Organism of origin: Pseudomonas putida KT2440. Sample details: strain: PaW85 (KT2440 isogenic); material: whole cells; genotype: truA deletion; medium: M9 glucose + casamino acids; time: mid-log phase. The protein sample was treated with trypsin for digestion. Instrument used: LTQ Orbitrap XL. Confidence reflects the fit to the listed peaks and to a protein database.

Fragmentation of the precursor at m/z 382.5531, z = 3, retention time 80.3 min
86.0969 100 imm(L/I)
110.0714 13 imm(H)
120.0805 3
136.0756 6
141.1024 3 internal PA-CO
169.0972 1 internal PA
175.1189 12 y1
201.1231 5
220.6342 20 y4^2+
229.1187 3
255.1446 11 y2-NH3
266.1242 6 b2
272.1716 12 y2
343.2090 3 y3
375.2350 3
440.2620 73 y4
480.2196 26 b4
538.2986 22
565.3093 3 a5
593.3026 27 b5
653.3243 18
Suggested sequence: HQDVLLPAPR
ID confidence: 0.99
Mods: none | Elemental formula: C51H84N16O14 | Precursor error: +1.9 ppm | Bond coverage: 7 of 9 | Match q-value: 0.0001 | Protein match: Biotin carboxylase (mccA, Q88FM2) | Organism: Pseudomonas putida | Order not shown by the fragments: H1-Q2, D3-V4